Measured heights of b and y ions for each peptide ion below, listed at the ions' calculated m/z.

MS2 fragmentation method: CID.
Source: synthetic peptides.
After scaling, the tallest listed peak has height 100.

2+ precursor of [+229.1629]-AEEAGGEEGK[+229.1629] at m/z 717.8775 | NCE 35
301.207; 26 b1+
376.276; 22 y1+
403.216; 3 y6++
430.250; 52 b2+
433.297; 88 y2+
503.256; 2 y8++
559.292; 95 b3+
562.340; 54 y3+
567.777; 2 y9++
630.330; 58 b4+
687.351; 41 b5+
691.382; 17 y4+
744.373; 18 b6+
748.404; 29 y5+
805.425; 87 y6+
873.415; 64 b7+
876.462; 100 y7+
1002.458; 66 b8+
1005.505; 47 y8+
1059.479; 13 b9+
1134.548; 39 y9+

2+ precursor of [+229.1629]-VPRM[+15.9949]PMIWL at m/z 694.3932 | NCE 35
318.181; 9 y2+
329.239; 44 b1+
431.265; 1 y3+
479.264; 9 b6++
481.751; 3 y7++
530.278; 1 y8++
535.806; 14 b7++
562.306; 4 y4+
582.393; 13 b3+
628.846; 100 b8++
659.359; 17 y5+
806.394; 2 y6+
826.481; 1 b5+
957.521; 4 b6+
962.495; 6 y7+
1059.548; 65 y8+
1070.605; 11 b7+

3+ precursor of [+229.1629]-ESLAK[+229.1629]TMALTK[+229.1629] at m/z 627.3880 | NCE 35
331.226; 12 y4++
359.213; 18 b1+
376.276; 37 y1+
396.746; 1 y5++
446.245; 12 b2+
447.270; 4 y6++
477.323; 52 y2+
494.316; 60 b5++
544.839; 66 b6++
559.329; 23 b3+
590.407; 48 y3+
610.360; 94 b7++
630.366; 6 b4+
645.878; 87 b8++
661.445; 94 y4+
702.420; 59 b9++
717.960; 20 y9++
752.944; 47 b10++
761.476; 100 y10++
792.485; 25 y5+
893.533; 27 y6+
987.624; 1 b5+
1219.712; 2 b7+
1290.749; 2 b8+
1403.833; 3 b9+
1521.944; 1 y10+

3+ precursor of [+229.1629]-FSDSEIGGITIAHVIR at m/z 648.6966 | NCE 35
262.669; 4 y4++
288.203; 7 y2+
298.187; 5 y5++
354.729; 7 y6++
377.239; 6 b1+
387.271; 15 y3+
405.253; 22 y7++
461.795; 9 y8++
464.271; 3 b2+
490.306; 13 y9++
518.817; 26 y10++
524.330; 52 y4+
575.359; 18 y11++
579.298; 14 b3+
595.367; 76 y5+
639.880; 41 y12++
666.330; 20 b4+
683.396; 11 y13++
708.452; 48 y6+
740.910; 1 y14++
779.409; 20 b13++
784.426; 14 y15++
795.372; 65 b5+
809.499; 100 y7+
828.943; 22 b14++
885.485; 27 b15++
908.456; 37 b6+
922.583; 8 y8+
965.478; 20 b7+
979.605; 14 y9+
1022.499; 58 b8+
1036.626; 28 y10+
1135.583; 14 b9+
1149.710; 2 y11+
1236.631; 4 b10+
1349.715; 1 b11+
1420.752; 4 b12+

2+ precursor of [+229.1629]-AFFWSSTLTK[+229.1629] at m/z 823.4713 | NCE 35
301.207; 35 b1+
376.276; 38 y1+
433.263; 5 y6++
448.276; 62 b2+
477.323; 51 y2+
590.407; 29 y3+
595.344; 95 b3+
673.371; 5 y9++
691.455; 31 y4+
778.487; 56 y5+
781.423; 64 b4+
865.519; 95 y6+
868.456; 31 b5+
955.488; 18 b6+
1051.599; 100 y7+
1056.535; 18 b7+
1169.619; 22 b8+
1198.667; 62 y8+
1270.667; 27 b9+
1345.735; 53 y9+

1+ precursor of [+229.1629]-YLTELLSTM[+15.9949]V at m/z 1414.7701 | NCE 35
506.318; 5 b2+
607.365; 7 b3+
736.408; 38 b4+
849.492; 63 b5+
962.576; 100 b6+
1022.544; 1 y9+
1049.608; 48 b7+
1150.656; 15 b8+
1297.691; 18 b9+

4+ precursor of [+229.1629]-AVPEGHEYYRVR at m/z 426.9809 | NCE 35
175.119; 7 y1+
274.187; 2 y2+
297.180; 1 y4++
301.207; 14 b1+
360.518; 100 y8+++
378.711; 14 y5++
400.276; 77 b2+
403.532; 18 y9+++
410.729; 40 b6++
430.288; 1 y3+
435.883; 35 y10+++
443.233; 30 y6++
468.905; 3 y11+++
475.251; 5 b7++
477.912; 10 b10+++
497.328; 4 b3+
510.935; 5 b11+++
511.762; 17 y7++
540.273; 51 y8++
556.782; 1 b8++
593.352; 2 y4+
604.794; 33 y9++
626.371; 23 b4+
653.320; 14 y10++
683.393; 6 b5+
702.855; 1 y11++
756.415; 1 y5+

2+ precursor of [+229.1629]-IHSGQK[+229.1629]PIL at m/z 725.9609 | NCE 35
342.239; 6 y3+
343.254; 35 b1+
376.716; 1 b5++
480.313; 22 b2+
486.308; 2 y7++
554.837; 100 y8++
567.345; 16 b3+
603.872; 12 b7++
624.367; 14 b4+
660.414; 97 b8++
699.497; 20 y4+
752.425; 15 b5+
827.555; 5 y5+
884.577; 28 y6+
971.609; 43 y7+
1108.668; 59 y8+
1109.683; 36 b6+

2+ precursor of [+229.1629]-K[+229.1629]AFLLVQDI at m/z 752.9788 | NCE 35
375.187; 2 y3+
459.812; 14 b4++
474.256; 1 y4+
516.354; 34 b5++
565.889; 40 b6++
587.340; 4 y5+
629.918; 38 b7++
658.465; 2 b2+
687.431; 100 b8++
700.424; 1 y6+
805.534; 3 b3+
918.529; 7 y8+
1031.702; 12 b5+
1130.770; 16 b6+

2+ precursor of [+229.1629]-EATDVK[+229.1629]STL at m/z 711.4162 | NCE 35
359.213; 14 b1+
430.250; 7 b2+
531.298; 7 b3+
532.313; 2 y8++
551.829; 19 b6++
595.345; 22 b7++
645.869; 26 b8++
646.325; 100 b4+
677.440; 9 y4+
745.393; 7 b5+
776.508; 58 y5+
891.535; 7 y6+
992.583; 9 y7+
1063.620; 16 y8+

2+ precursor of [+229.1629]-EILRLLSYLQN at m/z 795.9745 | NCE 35
261.119; 1 y2+
359.213; 5 b1+
374.203; 1 y3+
427.787; 1 b5++
472.297; 4 b2+
484.329; 4 b6++
527.845; 4 b7++
585.381; 3 b3+
609.376; 18 b8++
624.299; 1 y5+
665.918; 33 b9++
729.948; 100 b10++
737.383; 2 y6+
741.482; 5 b4+
854.566; 3 b5+
967.650; 14 b6+
1006.568; 3 y8+
1054.682; 5 b7+
1119.652; 4 y9+
1217.745; 7 b8+
1232.736; 5 y10+
1330.830; 13 b9+
1458.888; 1 b10+

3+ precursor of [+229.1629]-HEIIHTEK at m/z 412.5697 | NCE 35
147.113; 13 y1+
184.118; 4 b1++
248.639; 47 b2++
257.635; 17 y4++
276.155; 2 y2+
305.182; 53 b3++
314.177; 34 y5++
361.724; 32 b4++
367.229; 45 b1+
370.719; 40 y6++
377.203; 36 y3+
430.253; 34 b5++
435.240; 13 y7++
480.777; 19 b6++
496.272; 74 b2+
514.262; 60 y4+
545.298; 100 b7++
609.356; 57 b3+
627.346; 47 y5+
722.440; 19 b4+
740.430; 6 y6+